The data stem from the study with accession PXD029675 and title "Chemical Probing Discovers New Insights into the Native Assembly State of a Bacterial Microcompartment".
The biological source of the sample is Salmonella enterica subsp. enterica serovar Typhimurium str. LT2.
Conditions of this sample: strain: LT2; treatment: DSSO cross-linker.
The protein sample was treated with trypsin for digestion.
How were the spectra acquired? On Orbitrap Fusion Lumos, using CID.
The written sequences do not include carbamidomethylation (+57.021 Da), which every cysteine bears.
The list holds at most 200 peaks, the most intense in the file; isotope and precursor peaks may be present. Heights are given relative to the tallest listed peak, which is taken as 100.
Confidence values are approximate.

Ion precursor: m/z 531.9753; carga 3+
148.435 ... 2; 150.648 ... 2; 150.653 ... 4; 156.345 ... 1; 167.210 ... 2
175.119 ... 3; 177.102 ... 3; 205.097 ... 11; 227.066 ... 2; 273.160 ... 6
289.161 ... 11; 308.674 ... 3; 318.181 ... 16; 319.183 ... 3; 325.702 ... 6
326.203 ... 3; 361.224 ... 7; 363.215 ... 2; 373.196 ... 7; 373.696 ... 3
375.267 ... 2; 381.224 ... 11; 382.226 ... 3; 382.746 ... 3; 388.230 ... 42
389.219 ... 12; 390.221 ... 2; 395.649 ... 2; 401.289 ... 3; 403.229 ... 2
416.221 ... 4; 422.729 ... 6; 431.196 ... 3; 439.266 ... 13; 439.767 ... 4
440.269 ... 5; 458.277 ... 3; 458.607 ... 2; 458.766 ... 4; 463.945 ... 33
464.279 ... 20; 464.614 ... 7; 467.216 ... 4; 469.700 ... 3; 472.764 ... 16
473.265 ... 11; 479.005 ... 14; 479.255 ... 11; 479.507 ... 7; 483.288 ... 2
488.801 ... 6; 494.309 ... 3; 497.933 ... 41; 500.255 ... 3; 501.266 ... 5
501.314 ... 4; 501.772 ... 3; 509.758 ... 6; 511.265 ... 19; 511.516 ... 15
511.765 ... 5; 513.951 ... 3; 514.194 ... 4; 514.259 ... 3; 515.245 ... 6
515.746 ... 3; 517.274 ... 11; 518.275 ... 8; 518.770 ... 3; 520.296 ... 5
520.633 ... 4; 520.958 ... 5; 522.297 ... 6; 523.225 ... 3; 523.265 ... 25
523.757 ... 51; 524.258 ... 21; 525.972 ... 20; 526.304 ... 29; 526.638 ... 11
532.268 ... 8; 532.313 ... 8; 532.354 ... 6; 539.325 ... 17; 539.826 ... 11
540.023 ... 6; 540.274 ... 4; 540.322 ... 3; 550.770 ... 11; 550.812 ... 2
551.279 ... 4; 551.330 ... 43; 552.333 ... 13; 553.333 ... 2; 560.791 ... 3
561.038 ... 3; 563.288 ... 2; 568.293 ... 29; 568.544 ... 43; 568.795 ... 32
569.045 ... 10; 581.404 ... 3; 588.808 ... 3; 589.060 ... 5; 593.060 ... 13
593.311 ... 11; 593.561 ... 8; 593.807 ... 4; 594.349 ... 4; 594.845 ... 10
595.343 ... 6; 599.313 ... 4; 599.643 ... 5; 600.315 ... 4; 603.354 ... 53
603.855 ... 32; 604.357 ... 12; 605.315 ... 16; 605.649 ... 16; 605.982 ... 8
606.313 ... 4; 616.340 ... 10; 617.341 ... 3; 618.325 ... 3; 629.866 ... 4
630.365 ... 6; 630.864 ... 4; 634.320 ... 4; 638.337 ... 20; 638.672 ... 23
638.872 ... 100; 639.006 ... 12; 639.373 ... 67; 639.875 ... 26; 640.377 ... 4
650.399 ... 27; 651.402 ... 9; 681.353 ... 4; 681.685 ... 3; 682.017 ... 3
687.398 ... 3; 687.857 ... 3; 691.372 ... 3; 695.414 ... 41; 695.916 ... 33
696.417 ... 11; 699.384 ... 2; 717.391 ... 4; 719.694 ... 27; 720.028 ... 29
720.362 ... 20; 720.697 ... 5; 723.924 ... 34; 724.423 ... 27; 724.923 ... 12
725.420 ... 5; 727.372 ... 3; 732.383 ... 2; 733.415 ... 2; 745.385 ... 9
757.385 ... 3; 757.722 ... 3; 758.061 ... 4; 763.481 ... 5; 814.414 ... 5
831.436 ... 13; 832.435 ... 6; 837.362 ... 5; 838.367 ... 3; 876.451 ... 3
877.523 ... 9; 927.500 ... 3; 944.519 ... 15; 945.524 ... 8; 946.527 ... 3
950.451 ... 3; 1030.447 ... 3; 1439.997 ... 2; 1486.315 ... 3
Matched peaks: 381.22 y3, 494.31 y4, 551.33 y5, 650.40 y6, 325.70 y6(2+), 763.48 y7, 877.52 y8, 439.27 y8(2+), 488.80 y9(2+), 539.33 y10(2+), 603.35 y11(2+), 638.87 y12(2+), 695.41 y13(2+), 463.95 y13(3+), 723.92 y14(2+), 205.10 b2, 318.18 b3, 389.22 b4, 517.27 b5, 618.33 b6, 717.39 b7, 831.44 b8, 944.52 b9, 363.22 y3-18, 594.35 y11-18(2+), 594.85 y11-17(2+), 629.87 y12-18(2+), 500.26 b5-17, 600.32 b6-18, 699.38 b7-18, 814.41 b8-17, 927.50 b9-17, 177.10 a2, 361.22 a4, 525.97 precursor-18(3+), 526.30 precursor-17(3+), 319.18 b3 iso1, 326.20 y6(2+) iso1, 382.23 y3 iso1, 390.22 b4 iso1, 439.77 y8(2+) iso1, 440.27 y8(2+) iso2, 464.28 y13(3+) iso1, 464.61 y13(3+) iso2, 518.28 b5 iso1, 526.64 precursor-17(3+) iso1, 539.83 y10(2+) iso1, 540.32 y10(2+) iso2, 552.33 y5 iso1, 553.33 y5 iso2, 595.34 y11-17(2+) iso1, 603.86 y11(2+) iso1, 604.36 y11(2+) iso2, 630.37 y12-18(2+) iso1, 630.86 y12-18(2+) iso2, 639.37 y12(2+) iso1, 639.88 y12(2+) iso2, 640.38 y12(2+) iso3, 651.40 y6 iso1, 695.92 y13(2+) iso1, 696.42 y13(2+) iso2, 724.42 y14(2+) iso1, 724.92 y14(2+) iso2, 725.42 y14(2+) iso3, 832.44 b8 iso1, 945.52 b9 iso1, 946.53 b9 iso2
What it could be:
- FGLAQTVNIVGLPHK | very strong
Modifications: none
Molecular formula: C74H120N20O19
Calculated monoisotopic mass: 1592.9039 Da
Precursor error: +0.1 ppm
Matched intensity: 51%
Bonds covered: 12 of 14
Neutral mass: 1592.904 Da
Residues whose order the peaks leave open: P13-K15